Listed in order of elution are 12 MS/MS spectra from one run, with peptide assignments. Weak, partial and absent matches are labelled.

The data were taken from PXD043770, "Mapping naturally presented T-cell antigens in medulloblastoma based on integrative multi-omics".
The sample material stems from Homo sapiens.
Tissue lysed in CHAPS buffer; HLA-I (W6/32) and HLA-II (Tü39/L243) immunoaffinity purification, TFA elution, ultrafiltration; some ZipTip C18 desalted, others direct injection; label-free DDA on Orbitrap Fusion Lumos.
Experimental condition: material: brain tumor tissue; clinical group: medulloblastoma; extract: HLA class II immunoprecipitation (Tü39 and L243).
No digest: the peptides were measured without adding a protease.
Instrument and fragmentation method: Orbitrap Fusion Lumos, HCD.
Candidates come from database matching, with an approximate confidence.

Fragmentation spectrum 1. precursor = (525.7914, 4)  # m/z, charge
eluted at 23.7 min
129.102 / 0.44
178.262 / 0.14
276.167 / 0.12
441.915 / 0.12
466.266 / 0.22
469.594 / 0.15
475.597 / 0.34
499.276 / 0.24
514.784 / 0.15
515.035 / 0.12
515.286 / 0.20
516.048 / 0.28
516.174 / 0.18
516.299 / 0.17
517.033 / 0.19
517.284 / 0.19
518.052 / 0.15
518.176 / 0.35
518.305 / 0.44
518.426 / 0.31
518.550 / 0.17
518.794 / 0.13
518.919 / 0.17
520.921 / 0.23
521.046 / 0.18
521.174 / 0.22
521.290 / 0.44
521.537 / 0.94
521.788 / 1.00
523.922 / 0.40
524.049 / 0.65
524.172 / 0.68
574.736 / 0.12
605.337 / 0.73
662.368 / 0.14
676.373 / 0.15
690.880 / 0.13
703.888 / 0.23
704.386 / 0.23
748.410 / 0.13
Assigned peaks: 276.167 = y2; 441.915 = b10+++; 475.597 = b11+++; 499.276 = b12+++; 516.299 = b4-H2O; 518.305 = y4; 521.290 = precursor-H2O++++; 521.537 = precursor-NH3++++; 521.788 = precursor-NH3++++ isotope; 605.337 = y5; 662.368 = b10++; 676.373 = y6; 703.888 = b11-H2O++; 704.386 = b11-NH3++; 748.410 = b12++
Proposed sequence: LTYRRRLSYNTASNKTR - good
Explained intensity: 47%
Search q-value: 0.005
From protein: Large ribosomal subunit protein eL34 (RPL34, P49207)

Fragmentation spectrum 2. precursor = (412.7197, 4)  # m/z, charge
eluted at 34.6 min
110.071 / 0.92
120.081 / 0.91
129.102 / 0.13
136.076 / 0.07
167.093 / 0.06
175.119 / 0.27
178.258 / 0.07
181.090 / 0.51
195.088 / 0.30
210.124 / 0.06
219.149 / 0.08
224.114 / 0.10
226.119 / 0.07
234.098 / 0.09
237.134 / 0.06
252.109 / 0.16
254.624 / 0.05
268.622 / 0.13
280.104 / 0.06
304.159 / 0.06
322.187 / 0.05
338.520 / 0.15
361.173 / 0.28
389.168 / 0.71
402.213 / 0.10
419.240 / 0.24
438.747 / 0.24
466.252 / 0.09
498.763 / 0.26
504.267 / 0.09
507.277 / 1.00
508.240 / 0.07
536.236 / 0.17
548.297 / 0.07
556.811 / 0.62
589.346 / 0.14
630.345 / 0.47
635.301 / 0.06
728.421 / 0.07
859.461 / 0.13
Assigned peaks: 110.071 = immonium H; 120.081 = immonium F; 167.093 = a2; 175.119 = y1; 195.088 = b2; 210.124 = y3++; 224.114 = a3; 234.098 = b3-H2O; 237.134 = int VH; 252.109 = b3; 268.622 = b5++; 322.187 = y2; 338.520 = y8+++; 361.173 = a4; 389.168 = b4; 402.213 = y3-NH3; 419.240 = y3; 438.747 = y7++; 466.252 = y11+++; 498.763 = y8-NH3++; 504.267 = y13+++; 507.277 = y8++; 508.240 = a5; 536.236 = b5; 548.297 = y9-NH3++; 556.811 = y9++; 589.346 = y5; 630.345 = y10++; 635.301 = b6; 728.421 = y6-NH3; 859.461 = y7-NH3
Proposed sequence: HGGHFVHMRGLPFR - good
Explained intensity: 88%
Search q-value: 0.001
From protein: Heterogeneous nuclear ribonucleoprotein H3 (HNRNPH3, P31942)

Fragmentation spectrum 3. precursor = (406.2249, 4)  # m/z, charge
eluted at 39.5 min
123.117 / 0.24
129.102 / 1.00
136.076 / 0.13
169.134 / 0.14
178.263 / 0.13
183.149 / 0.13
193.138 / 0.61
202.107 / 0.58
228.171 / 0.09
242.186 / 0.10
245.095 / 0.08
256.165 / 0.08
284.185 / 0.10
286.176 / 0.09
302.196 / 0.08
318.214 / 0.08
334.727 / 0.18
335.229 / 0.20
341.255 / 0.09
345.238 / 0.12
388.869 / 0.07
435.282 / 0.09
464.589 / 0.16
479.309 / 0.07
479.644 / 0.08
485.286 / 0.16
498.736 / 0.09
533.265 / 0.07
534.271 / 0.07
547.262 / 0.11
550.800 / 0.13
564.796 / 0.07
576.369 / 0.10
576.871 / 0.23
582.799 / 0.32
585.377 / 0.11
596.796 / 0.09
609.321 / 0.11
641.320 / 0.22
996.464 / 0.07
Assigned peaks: 136.076 = immonium Y; 242.186 = b2; 286.176 = y3; 341.255 = b3; 609.321 = y11-CH4SO++; 641.320 = y11++
Proposed sequence: IKVPMM[Oxidation]NSKKYPVA - speculative / IKVPM[Oxidation]MNSKKYPVA - speculative

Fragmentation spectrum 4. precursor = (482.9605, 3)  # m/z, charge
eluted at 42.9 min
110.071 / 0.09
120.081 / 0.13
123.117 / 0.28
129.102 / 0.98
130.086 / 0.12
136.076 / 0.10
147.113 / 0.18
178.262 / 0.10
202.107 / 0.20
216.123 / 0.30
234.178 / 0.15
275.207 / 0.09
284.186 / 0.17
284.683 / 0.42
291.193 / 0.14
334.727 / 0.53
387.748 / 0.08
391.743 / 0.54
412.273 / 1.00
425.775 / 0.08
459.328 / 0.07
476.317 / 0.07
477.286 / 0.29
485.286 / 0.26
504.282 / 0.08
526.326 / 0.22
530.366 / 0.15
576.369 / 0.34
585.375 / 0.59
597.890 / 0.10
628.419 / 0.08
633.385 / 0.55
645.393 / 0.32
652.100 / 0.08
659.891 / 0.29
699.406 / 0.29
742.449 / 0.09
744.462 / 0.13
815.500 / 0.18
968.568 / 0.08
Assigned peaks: 120.081 = immonium F; 129.102 = y1-H2O; 130.086 = y1-NH3; 147.113 = y1; 275.207 = y2; 459.328 = y4; 477.286 = precursor-NH3+++; 504.282 = b4; 530.366 = y5; 645.393 = y6; 659.891 = y12++; 744.462 = y7; 815.500 = y8
Proposed sequence: KDLFKAVDAALKK - firm
Explained intensity: 30%
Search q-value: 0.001
From protein: Kininogen-1 (KNG1, P01042)

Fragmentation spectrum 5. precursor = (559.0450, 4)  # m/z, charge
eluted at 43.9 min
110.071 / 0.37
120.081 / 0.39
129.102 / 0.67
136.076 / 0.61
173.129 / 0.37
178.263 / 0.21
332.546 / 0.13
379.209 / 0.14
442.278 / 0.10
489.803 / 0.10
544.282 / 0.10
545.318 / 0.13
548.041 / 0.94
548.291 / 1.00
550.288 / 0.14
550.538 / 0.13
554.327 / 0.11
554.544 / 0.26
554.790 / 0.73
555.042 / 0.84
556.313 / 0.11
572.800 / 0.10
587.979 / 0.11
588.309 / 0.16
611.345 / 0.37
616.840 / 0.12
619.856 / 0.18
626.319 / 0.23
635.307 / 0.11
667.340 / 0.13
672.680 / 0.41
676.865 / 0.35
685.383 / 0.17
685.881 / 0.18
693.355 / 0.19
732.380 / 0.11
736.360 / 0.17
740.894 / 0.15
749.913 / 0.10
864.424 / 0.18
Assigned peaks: 136.076 = immonium Y; 173.129 = a2; 332.546 = y8+++; 442.278 = y4; 489.803 = y8-NH3++; 554.327 = y9-NH3++; 554.544 = precursor-H2O++++; 554.790 = precursor-NH3++++; 555.042 = precursor-NH3++++ isotope; 587.979 = y14+++; 588.309 = y14+++ isotope; 611.345 = y10-NH3++; 619.856 = y10++; 626.319 = y15+++; 635.307 = b5; 676.865 = y11-NH3++; 685.383 = y11++; 685.881 = y11++ isotope; 736.360 = b6; 740.894 = y12-NH3++; 864.424 = b7
Proposed sequence: TVRDYTQMNELQRRLGPR - good
Explained intensity: 50%
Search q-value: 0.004
From protein: Glutathione peroxidase 1 (GPX1, P07203)

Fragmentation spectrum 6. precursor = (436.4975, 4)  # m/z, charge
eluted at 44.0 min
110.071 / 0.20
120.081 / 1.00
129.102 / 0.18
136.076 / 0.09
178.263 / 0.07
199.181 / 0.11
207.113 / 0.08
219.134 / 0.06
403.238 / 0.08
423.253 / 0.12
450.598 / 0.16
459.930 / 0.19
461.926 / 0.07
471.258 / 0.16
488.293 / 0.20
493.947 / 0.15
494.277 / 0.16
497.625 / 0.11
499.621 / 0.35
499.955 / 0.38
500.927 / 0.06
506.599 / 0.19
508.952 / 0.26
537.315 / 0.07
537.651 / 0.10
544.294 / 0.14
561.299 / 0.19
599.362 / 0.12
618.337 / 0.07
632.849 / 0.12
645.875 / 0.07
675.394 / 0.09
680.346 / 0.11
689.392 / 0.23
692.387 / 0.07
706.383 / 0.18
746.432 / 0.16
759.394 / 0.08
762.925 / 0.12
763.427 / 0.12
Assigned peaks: 110.071 = immonium H; 120.081 = immonium F; 207.113 = a2; 219.134 = y2; 423.253 = b7++; 471.258 = b11+++; 508.952 = b12+++; 618.337 = b5; 706.383 = b11++; 746.432 = b6; 762.925 = b12++; 763.427 = b12++ isotope
Proposed sequence: FSNRIKVWKDHLIS - good
Explained intensity: 39%
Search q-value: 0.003
From protein: Inter-alpha-trypsin inhibitor heavy chain H5 (ITIH5, Q86UX2)

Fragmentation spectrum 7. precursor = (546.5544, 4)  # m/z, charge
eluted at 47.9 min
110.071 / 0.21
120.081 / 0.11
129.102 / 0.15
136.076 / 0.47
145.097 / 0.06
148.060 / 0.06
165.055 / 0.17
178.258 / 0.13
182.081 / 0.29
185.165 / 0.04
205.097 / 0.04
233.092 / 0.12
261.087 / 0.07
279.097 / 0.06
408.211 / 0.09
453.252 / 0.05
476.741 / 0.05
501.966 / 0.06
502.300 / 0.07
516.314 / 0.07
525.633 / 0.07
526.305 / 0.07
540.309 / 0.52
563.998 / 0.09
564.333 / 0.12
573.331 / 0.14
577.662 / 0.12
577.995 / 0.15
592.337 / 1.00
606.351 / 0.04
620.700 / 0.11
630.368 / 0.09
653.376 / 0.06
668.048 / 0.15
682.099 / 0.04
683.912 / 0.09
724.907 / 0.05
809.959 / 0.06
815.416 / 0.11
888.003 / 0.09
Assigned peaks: 110.071 = immonium H; 136.076 = immonium Y; 182.081 = y1; 279.097 = y2-NH3; 501.966 = b13+++; 502.300 = b13+++ isotope; 540.309 = b14+++; 573.331 = b15+++; 592.337 = b16+++; 668.048 = b18+++; 683.912 = b12++; 809.959 = b14++; 888.003 = b16++
Proposed sequence: TPKPKRPAILTYHDVGLNY - good
Explained intensity: 58%
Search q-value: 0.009
From protein: Protein NDRG2 (NDRG2, Q9UN36)

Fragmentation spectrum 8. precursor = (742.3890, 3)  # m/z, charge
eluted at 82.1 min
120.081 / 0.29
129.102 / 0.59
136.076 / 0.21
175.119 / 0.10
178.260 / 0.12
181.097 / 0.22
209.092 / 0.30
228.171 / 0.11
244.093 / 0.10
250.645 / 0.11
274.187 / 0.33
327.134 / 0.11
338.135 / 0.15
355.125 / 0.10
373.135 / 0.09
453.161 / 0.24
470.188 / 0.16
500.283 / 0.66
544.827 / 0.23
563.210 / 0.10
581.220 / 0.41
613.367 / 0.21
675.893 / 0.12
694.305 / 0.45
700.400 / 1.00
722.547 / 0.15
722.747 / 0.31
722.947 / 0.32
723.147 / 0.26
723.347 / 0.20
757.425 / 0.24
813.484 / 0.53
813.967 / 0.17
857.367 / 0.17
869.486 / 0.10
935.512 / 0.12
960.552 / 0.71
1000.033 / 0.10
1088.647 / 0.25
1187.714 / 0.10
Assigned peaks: 120.081 = immonium F; 136.076 = immonium Y; 175.119 = y1; 209.092 = b2-H2O; 228.171 = int VK; 244.093 = int DQ; 250.645 = y4++; 274.187 = y2; 327.134 = int YY; 338.135 = b3-H2O; 355.125 = int EDQ-H2O; 373.135 = int EDQ; 453.161 = b4-H2O; 470.188 = int PEDQ; 500.283 = y4; 544.827 = y9++; 581.220 = b5-H2O; 613.367 = y5; 675.893 = y11++; 694.305 = b6-H2O; 700.400 = y6; 757.425 = y12++; 813.484 = y7; 813.967 = y13++; 857.367 = b7-H2O; 869.486 = y14-NH3++; 935.512 = y15++; 960.552 = y8; 1000.033 = y16++; 1088.647 = y9; 1187.714 = y10
Proposed sequence: EPEDQLYYVKFLSLPEVR - firm
Explained intensity: 78%
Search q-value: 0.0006
From protein: Probable serine carboxypeptidase CPVL (CPVL, Q9H3G5)

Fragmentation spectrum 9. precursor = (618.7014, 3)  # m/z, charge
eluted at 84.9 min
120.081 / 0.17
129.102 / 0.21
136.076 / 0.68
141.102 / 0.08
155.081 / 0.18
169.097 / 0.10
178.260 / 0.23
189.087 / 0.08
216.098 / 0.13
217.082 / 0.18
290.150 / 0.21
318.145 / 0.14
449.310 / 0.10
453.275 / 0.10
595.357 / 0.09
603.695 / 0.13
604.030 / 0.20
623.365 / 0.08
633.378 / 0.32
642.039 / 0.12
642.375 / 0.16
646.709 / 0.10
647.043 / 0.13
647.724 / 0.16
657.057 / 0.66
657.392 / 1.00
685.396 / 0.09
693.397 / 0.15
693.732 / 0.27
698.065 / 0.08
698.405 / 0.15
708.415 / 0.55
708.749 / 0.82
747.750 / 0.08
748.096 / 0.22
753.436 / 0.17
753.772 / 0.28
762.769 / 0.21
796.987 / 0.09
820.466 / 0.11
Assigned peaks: 141.102 = a2; 169.097 = b2; 216.098 = y2-H2O; 217.082 = y2-NH3
Proposed sequence: APVLKVIVNSLKNMINT - tentative

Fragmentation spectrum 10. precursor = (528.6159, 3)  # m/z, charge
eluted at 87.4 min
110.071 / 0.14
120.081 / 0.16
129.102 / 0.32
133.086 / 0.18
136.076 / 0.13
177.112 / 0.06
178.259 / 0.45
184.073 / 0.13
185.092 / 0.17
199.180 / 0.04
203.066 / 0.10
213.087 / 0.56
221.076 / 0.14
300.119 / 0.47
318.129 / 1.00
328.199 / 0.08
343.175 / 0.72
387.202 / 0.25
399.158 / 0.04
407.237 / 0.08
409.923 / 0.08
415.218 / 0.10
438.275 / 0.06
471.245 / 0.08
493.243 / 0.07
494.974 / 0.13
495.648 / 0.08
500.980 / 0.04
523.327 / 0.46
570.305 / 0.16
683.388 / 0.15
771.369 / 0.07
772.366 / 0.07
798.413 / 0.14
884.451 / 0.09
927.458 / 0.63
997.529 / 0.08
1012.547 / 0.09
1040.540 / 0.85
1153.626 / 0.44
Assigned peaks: 110.071 = immonium H; 129.102 = a2; 136.076 = immonium Y; 185.092 = int PD-CO; 203.066 = y2-H2O; 213.087 = int PD; 221.076 = y2; 300.119 = y3-H2O; 318.129 = y3; 407.237 = b4; 471.245 = int IDEL; 570.305 = b5; 683.388 = b6; 798.413 = b7; 927.458 = b8; 1012.547 = a9; 1040.540 = b9; 1153.626 = b10
Proposed sequence: GVIHYIDELLIPDS - firm
Explained intensity: 62%
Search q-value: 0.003
From protein: Transforming growth factor-beta-induced protein ig-h3 (TGFBI, Q15582)

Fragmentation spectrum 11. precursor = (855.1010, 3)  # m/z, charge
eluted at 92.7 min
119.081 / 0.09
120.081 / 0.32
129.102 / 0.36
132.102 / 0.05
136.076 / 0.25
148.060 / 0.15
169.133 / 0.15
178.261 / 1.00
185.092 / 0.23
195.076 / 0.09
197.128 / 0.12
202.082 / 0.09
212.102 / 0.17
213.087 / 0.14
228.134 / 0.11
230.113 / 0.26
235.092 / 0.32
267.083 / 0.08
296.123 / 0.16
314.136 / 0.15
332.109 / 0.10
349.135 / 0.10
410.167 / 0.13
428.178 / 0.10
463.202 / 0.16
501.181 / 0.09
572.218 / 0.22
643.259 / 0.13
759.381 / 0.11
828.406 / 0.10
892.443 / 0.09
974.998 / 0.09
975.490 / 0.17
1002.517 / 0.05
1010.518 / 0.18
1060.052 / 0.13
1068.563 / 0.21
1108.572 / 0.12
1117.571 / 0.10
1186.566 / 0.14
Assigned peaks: 120.081 = immonium F; 148.060 = y1; 185.092 = a2; 195.076 = b2-H2O; 213.087 = b2; 235.092 = y2; 296.123 = b3-H2O; 314.136 = b3; 332.109 = y3-NH3; 349.135 = y3; 410.167 = b4-H2O; 428.178 = b4; 828.406 = b7; 1060.052 = y18-NH3++; 1068.563 = y18++; 1186.566 = b10
Proposed sequence: DPTNPFRFPNIGVEKFLELNSE - good
Explained intensity: 38%
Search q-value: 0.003
From protein: Disintegrin and metalloproteinase domain-containing protein 10 (ADAM10, O14672)

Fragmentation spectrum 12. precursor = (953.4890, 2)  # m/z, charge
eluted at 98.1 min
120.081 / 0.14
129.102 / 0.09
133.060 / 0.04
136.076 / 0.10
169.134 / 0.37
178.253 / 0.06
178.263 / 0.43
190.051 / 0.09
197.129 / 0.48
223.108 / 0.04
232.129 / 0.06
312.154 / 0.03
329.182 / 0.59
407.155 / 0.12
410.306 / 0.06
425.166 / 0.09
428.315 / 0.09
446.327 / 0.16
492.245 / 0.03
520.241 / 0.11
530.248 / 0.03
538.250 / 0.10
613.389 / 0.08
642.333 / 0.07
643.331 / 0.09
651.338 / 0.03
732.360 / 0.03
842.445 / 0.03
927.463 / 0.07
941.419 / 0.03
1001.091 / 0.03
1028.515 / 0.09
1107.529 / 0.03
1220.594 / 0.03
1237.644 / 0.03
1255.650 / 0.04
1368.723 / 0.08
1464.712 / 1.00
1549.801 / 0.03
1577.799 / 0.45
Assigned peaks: 133.060 = y1; 169.134 = int PV-CO; 197.129 = int PV; 232.129 = y2; 312.154 = y3-NH3; 329.182 = y3; 407.155 = b4-H2O; 425.166 = b4; 520.241 = b5-H2O; 538.250 = b5; 651.338 = b6; 842.445 = y7; 1028.515 = y8; 1237.644 = y10-H2O; 1255.650 = y10; 1368.723 = y11; 1464.712 = b12; 1549.801 = a13; 1577.799 = b13
Proposed sequence: [Gln->pyro-Glu]-QPDTIIQVWREDIPVN - firm
Explained intensity: 68%
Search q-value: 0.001
From protein: Beta-hexosaminidase subunit alpha (HEXA, P06865)